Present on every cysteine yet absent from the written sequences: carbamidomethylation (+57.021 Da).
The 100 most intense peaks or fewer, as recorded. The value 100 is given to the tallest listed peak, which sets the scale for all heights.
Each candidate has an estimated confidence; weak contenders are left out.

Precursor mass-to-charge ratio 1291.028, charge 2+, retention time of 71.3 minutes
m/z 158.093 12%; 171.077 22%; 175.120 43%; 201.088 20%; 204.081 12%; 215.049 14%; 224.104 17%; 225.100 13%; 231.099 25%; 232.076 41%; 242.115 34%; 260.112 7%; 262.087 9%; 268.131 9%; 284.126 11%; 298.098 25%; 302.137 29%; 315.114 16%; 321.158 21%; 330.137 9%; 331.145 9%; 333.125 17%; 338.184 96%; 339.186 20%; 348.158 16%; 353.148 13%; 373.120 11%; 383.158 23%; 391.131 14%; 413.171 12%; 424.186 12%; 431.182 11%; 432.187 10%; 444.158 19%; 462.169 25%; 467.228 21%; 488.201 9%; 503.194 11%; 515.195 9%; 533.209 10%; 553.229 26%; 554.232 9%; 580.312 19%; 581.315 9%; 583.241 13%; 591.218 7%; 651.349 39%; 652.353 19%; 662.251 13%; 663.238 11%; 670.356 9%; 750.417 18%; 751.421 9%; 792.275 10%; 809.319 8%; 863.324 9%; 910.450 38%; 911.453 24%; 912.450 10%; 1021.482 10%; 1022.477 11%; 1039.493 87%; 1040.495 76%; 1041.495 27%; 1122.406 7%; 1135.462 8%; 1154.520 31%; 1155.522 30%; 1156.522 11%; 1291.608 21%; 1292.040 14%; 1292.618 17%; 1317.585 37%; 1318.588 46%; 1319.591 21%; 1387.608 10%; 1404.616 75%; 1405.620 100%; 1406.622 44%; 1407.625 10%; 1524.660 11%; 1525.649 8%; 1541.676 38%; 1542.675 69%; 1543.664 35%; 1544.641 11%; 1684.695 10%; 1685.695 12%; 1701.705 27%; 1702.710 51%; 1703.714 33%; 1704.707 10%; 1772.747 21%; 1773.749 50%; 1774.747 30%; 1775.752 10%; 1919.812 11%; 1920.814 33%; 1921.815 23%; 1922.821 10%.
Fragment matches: 158.093: y(1)-NH3; 175.120: y(1); 201.088: internal EA; 204.081: a(2); 225.100: internal HS; 231.099: internal TE; 232.076: b(2); 262.087: internal CT; 284.126: internal TEA-H2O; 298.098: internal CH; 302.137: internal TEA; 315.114: b(3)-H2O; 321.158: y(2)-NH3; 331.145: internal CVA; 333.125: b(3); 338.184: y(2); 339.186: y(2) isotope; 348.158: internal AEF; 373.120: internal CTE-H2O; 391.131: internal CTE; 431.182: internal TEAE; 444.158: b(4)-H2O; 462.169: b(4); 467.228: y(3); 503.194: internal HSYN[Deamidated]; 515.195: b(5)-H2O; 533.209: b(5); 580.312: y(4); 581.315: y(4) isotope; 651.349: y(5); 652.353: y(5) isotope; 662.251: b(6); 750.417: y(6); 751.421: y(6) isotope; 809.319: b(7); 910.450: y(7); 911.453: y(7) isotope; 912.450: y(7) 2nd isotope; 1021.482: y(8)-H2O; 1022.477: y(8)-H2O isotope; 1039.493: y(8); 1040.495: y(8) isotope; 1041.495: y(8) 2nd isotope; 1154.520: y(9); 1155.522: y(9) isotope; 1156.522: y(9) 2nd isotope; 1317.585: y(10); 1318.588: y(10) isotope; 1319.591: y(10) 2nd isotope; 1404.616: y(11); 1405.620: y(11) isotope; 1406.622: y(11) 2nd isotope; 1407.625: y(11) 3rd isotope; 1524.660: y(12)-NH3; 1541.676: y(12); 1542.675: y(12) isotope; 1684.695: y(13)-NH3; 1685.695: y(13)-NH3 isotope; 1701.705: y(13); 1702.710: y(13) isotope; 1703.714: y(13) 2nd isotope; 1704.707: y(13) 3rd isotope; 1772.747: y(14); 1919.812: y(15)
Call: ACTEAEFACHSYN[Deamidated]ECVALEYR
Match confidence: 0.99
Molecular formula: C108H157N29O39S3
Monoisotopic mass: 2580.0356 Da
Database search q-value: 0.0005
Taxon: Homo sapiens
Residues the ladder does not order: A1-C2

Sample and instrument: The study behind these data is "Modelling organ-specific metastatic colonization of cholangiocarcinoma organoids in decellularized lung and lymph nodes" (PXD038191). Biological source: Homo sapiens. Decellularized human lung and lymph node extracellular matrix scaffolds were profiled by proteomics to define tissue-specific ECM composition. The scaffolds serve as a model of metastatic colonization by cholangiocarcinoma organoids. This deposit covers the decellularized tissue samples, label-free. The protease used was trypsin. For these measurements the instrument was Orbitrap Fusion Lumos and fragmentation was done by HCD.